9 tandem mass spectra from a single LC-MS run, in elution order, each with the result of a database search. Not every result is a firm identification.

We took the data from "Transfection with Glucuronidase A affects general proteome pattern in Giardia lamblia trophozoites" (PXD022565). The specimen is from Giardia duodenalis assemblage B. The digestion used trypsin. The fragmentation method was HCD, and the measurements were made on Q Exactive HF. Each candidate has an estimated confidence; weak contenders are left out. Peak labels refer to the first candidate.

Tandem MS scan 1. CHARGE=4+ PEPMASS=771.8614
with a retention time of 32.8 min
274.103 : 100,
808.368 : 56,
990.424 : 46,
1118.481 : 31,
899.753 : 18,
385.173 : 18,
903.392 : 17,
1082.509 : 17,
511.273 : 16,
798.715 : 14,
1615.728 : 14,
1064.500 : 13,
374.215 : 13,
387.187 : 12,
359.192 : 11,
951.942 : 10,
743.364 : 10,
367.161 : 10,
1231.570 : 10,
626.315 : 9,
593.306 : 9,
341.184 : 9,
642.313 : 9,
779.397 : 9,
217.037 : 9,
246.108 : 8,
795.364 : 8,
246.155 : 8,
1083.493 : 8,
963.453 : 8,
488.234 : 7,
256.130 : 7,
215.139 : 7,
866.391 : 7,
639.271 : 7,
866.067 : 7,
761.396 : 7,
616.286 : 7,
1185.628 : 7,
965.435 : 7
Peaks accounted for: 246.155 y2, 374.215 y3, 511.273 y4, 642.313 y5, 743.364 y6, 903.392 y7, 990.424 y8, 1118.481 y9, 1231.570 y10, 616.286 y10++, 1615.728 y14, 808.368 y14++, 951.942 y17++, 798.715 y22+++, 866.067 y24+++, 899.753 y25+++, 274.103 b3, 387.187 b4, 488.234 b5, 1082.509 b22-NH3++, 246.108 a3, 359.192 a4, 215.139 internal-LT, 256.130 internal-PAS, 385.173 internal-PGTE, 626.315 internal-PGTELQ
Call: SDALTSDPASHVSTVPGTELQSC(+57.02)TMHQAR as its M+1 isotope (0.99)

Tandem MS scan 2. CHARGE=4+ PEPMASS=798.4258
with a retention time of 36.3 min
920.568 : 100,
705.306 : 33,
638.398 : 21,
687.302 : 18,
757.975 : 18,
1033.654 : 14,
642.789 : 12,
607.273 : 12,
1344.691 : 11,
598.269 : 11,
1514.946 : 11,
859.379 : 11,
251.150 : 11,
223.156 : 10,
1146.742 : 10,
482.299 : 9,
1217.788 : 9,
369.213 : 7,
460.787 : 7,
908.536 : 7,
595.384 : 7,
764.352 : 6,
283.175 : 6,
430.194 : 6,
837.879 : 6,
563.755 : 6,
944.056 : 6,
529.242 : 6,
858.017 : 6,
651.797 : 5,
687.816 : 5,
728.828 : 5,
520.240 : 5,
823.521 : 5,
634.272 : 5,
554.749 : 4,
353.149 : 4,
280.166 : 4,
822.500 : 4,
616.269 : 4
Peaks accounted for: 638.398 y6, 823.521 y8, 920.568 y9, 460.787 y9++, 1033.654 y10, 1146.742 y11, 1217.788 y12, 1514.946 y15, 757.975 y15++, 822.500 y16++, 858.017 y17++, 908.536 y18++, 944.056 y19++, 634.272 b6, 705.306 b7, 859.379 b9, 430.194 b9++, 529.242 b11++, 616.269 b13++, 651.797 b14++, 837.879 b18++, 520.240 b11-H2O++, 563.755 b12-H2O++, 607.273 b13-H2O++, 642.789 b14-H2O++, 728.828 b16-H2O++, 764.352 b17-H2O++, 283.175 internal-PGK, 369.213 internal-PSLA, 482.299 internal-PSLAL, 595.384 internal-PSLALI
Call: HSQHGSAPGPTSSAATAEPSLALIPGKPVAPVR as its M+2 isotope (0.99)

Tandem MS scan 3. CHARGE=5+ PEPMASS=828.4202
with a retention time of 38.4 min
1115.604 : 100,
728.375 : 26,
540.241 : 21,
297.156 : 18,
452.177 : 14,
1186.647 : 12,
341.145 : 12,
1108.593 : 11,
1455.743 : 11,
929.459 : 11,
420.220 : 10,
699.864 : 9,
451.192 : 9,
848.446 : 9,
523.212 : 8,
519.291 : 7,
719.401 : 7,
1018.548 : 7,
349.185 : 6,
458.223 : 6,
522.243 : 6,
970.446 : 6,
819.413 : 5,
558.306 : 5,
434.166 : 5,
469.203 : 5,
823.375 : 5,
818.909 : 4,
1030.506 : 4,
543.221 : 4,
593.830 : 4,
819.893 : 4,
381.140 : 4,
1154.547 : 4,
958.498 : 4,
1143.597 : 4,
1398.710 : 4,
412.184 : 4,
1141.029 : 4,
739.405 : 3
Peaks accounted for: 929.459 y8, 1030.506 y9, 1143.597 y10, 1108.593 y20++, 739.405 y20+++, 543.221 b5
Call: DMPQAPGAPSFDAKPANPEPPAPKEPEKVLTPEEIEANK as its M+1 isotope (0.55); none of these (0.45)

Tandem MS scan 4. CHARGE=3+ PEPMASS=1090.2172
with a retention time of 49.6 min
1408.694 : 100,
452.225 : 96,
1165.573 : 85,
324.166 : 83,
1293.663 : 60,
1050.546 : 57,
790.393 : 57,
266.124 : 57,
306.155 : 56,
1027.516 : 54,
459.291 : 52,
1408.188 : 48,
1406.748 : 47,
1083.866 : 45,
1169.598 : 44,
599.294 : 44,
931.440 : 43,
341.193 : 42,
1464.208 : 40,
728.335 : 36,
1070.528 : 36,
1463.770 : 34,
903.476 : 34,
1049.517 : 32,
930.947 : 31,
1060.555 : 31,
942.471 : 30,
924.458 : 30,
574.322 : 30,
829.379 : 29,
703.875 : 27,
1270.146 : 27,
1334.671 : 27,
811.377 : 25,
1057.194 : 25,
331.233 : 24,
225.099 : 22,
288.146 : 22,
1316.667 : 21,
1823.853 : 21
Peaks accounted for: 331.233 y3, 459.291 y4, 574.322 y5, 790.393 y7, 903.476 y8, 1050.546 y9, 1165.573 y10, 1293.663 y11, 1406.748 y12, 703.875 y12++, 1049.517 y18++, 1270.146 y22++, 1334.671 y23++, 1408.188 y24++, 1027.516 y26+++, 324.166 b3, 452.225 b4, 599.294 b5, 728.335 b6, 829.379 b7, 942.471 b8, 1070.528 b9, 1169.598 b10, 1316.667 b11, 930.947 b16++, 306.155 b3-H2O, 811.377 b7-H2O, 924.458 b8-H2O, 1083.866 precursor-NH3+++, 225.099 internal-SH, 266.124 internal-HQ, 1408.694 y24++ 13C
Call: VSHQFETIQVFKDDADIKDFLSEDQLAK as its M+2 isotope (0.99)

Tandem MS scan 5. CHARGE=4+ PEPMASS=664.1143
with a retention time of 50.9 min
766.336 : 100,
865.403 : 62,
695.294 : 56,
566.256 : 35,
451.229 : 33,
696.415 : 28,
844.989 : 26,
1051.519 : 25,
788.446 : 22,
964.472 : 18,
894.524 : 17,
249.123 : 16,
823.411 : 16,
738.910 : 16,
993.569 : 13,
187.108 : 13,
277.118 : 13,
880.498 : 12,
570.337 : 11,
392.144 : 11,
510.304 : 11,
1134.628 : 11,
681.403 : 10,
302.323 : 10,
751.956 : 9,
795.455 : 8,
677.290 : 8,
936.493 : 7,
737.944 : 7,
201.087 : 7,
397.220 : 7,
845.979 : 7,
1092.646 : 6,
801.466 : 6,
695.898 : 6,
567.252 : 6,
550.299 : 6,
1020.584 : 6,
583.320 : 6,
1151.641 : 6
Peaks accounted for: 451.229 y3, 566.256 y4, 695.294 y5, 766.336 y6, 865.403 y7, 964.472 y8, 187.108 b2, 583.320 b6, 1020.584 b10, 1134.628 b11, 681.403 b13++, 738.910 b14++, 788.446 b15++, 844.989 b16++, 894.524 b17++, 677.290 y5-H2O, 201.087 internal-AE, 249.123 internal-FE-CO, 277.118 internal-FE, 392.144 internal-EDF, 397.220 internal-GPNK
Call: SVGPNKLPNLNKVDVLVVAEDFER as its M+1 isotope (0.99)

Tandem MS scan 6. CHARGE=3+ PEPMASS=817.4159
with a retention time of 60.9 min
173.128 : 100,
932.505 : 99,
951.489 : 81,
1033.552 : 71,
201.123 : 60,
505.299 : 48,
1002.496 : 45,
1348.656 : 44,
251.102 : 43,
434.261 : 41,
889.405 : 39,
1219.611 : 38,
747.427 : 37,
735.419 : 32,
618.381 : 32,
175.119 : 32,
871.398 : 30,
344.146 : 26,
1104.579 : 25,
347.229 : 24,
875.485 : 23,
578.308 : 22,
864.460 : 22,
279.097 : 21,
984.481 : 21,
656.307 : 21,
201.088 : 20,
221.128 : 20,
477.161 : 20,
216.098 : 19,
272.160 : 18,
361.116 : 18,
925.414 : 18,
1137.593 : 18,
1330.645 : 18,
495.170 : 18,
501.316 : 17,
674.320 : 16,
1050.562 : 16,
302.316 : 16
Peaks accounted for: 347.229 y3, 434.261 y4, 505.299 y5, 618.381 y6, 747.427 y7, 875.485 y8, 932.505 y9, 1033.552 y10, 1104.579 y11, 1219.611 y12, 1348.656 y13, 201.123 b2, 272.160 b3, 674.320 b6, 889.405 b8, 1002.496 b9, 1330.645 y13-H2O, 656.307 b6-H2O, 871.398 b8-H2O, 984.481 b9-H2O, 173.128 a2, 201.088 internal-AE, 216.098 internal-SQ, 344.146 internal-VED, 361.116 internal-AEC(+57.02)
Call: TVAEC(+57.02)LSQIVEDATGQEIASSIK as its M+1 isotope (0.90)

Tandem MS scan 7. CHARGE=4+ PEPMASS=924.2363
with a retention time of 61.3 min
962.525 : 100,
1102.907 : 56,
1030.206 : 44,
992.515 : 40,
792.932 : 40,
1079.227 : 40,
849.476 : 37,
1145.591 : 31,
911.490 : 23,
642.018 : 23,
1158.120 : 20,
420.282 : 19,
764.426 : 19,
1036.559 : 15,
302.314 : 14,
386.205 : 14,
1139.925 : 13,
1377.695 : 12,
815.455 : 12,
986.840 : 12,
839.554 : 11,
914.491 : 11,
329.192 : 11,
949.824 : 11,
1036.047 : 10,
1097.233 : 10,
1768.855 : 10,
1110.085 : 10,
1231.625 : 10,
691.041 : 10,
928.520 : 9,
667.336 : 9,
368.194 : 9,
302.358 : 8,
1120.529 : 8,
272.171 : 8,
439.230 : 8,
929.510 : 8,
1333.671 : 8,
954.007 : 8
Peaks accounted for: 329.192 y3, 839.554 y7, 420.282 y7++, 764.426 y13++, 792.932 y14++, 849.476 y15++, 962.525 y17++, 642.018 y17+++, 1036.047 y18++, 691.041 y18+++, 1158.120 y20++, 911.490 y23+++, 949.824 y24+++, 992.515 y25+++, 1030.206 y26+++, 1079.227 y27+++, 1102.907 y28+++, 1145.591 y29+++, 386.205 b4, 1377.695 b12, 1768.855 b15, 954.007 y17-NH3++, 368.194 b4-H2O, 439.230 b5-H2O
Call: ASVQAFLQDNRFPFFPELGPSNFQDLLKRPGR as its M+2 isotope (0.90)

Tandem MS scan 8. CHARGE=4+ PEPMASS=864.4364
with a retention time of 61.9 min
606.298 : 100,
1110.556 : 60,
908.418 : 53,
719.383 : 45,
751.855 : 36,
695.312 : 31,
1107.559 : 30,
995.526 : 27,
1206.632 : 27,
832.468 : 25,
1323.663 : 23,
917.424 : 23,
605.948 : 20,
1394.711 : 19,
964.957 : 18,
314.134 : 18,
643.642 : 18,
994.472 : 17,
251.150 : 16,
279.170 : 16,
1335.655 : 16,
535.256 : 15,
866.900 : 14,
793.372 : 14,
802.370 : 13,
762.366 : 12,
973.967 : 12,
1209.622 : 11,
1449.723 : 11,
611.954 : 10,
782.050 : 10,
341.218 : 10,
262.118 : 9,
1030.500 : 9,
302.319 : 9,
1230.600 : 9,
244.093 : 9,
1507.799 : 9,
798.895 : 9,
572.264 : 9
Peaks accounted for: 606.298 y5, 719.383 y6, 832.468 y7, 995.526 y8, 1110.556 y9, 1209.622 y10, 1323.663 y11, 1394.711 y12, 1507.799 y13, 251.150 b2, 762.366 b6, 695.312 b12++, 751.855 b13++, 802.370 b14++, 535.256 b14+++, 866.900 b15++, 917.424 b16++, 611.954 b16+++, 973.967 b17++, 1030.500 b18++, 782.050 b21+++, 793.372 b14-H2O++, 908.418 b16-H2O++, 964.957 b17-H2O++, 314.134 internal-PES
Call: HISWTHPESGEQITETILANVDYILPNGYR as its M+1 isotope (0.99)

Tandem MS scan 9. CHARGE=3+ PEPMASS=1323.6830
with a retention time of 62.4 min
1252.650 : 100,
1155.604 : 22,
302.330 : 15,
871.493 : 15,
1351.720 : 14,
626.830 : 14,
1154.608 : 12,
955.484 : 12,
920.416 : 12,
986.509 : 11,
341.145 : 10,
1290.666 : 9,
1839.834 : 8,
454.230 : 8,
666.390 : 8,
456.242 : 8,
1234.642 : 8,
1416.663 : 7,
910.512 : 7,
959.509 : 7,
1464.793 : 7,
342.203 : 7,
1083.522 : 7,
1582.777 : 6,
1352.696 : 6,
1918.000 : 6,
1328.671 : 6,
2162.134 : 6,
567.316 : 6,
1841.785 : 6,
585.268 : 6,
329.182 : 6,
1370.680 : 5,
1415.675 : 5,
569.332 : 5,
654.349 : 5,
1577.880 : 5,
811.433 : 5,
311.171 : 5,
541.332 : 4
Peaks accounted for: 654.349 y5, 955.484 y8, 1155.604 y10, 1252.650 y11, 626.830 y11++, 1351.720 y12, 1464.793 y13, 1577.880 y14, 1918.000 y17, 959.509 y17++, 2162.134 y19, 1290.666 y23++, 329.182 b3, 541.332 b5, 1234.642 y11-H2O, 311.171 b3-H2O, 1370.680 b13-H2O, 341.145 internal-PQD, 342.203 internal-VLE, 454.230 internal-PQDL, 567.316 internal-PQDLL, 585.268 internal-PFPQD
Call: LQSLVLEC(+57.02)STVSAPSSFPFPQDLLVPTVSVDEQLHK as its M+1 isotope (0.90)